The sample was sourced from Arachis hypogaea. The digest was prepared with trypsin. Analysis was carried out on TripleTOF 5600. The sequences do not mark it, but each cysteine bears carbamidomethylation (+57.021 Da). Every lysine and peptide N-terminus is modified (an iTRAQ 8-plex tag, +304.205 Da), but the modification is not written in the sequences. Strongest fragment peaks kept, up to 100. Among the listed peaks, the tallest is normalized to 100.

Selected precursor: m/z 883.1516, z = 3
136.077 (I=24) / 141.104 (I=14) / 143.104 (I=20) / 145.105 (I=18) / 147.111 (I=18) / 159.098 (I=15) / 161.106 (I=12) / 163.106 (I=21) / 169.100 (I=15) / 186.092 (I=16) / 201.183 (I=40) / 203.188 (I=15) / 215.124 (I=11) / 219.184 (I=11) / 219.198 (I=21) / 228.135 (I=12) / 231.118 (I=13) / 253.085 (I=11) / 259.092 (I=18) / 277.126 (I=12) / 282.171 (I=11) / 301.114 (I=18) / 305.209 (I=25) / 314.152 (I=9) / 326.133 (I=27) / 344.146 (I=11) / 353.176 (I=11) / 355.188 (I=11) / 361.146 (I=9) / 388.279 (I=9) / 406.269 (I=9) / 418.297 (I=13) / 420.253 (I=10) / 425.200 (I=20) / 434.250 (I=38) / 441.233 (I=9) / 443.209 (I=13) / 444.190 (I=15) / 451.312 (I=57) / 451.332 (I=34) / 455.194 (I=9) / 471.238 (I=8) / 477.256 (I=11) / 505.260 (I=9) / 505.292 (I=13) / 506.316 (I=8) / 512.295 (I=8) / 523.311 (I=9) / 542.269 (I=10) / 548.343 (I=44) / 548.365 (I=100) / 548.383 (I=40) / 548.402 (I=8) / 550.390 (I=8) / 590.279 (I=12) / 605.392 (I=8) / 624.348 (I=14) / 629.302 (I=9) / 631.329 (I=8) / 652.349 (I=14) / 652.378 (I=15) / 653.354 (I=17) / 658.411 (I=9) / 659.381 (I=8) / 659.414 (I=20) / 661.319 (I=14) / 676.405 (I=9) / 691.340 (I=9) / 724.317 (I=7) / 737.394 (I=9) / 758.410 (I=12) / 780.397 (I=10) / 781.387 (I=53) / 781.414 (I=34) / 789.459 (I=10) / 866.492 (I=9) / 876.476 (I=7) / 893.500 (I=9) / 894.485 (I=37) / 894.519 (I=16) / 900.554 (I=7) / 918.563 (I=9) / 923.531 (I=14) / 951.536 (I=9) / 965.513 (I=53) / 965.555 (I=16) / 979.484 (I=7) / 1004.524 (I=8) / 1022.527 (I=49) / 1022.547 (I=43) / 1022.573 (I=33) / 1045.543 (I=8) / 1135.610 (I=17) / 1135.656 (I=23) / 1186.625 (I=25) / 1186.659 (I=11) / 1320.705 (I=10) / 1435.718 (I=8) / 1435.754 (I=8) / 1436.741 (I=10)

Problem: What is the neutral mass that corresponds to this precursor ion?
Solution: 2646.433 Da, where the mass equals 3 times (m/z − 1.00728).

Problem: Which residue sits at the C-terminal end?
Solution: K (lysine).

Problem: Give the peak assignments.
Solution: 301.11: internal-NAD; 305.21: cleaved tag; 434.25: b1; 451.31: y1; 505.29: b2; 548.37: y2; 652.35: b3; 659.41: y3-NH3; 781.41: b4; 866.49: a5; 876.48: b5-H2O; 894.49: b5; 900.55: y5-H2O; 918.56: y5; 965.51: b6; 1004.52: b7-H2O; 1022.55: b7; 1135.61: b8; 1320.71: b10; 1435.75: b11

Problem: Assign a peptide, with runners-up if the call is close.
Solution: EAFELAGINADFFELQPK (99%)

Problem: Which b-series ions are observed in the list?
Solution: b1, b2, b3, b4, b5, b6, b7, b8, b10 and b11.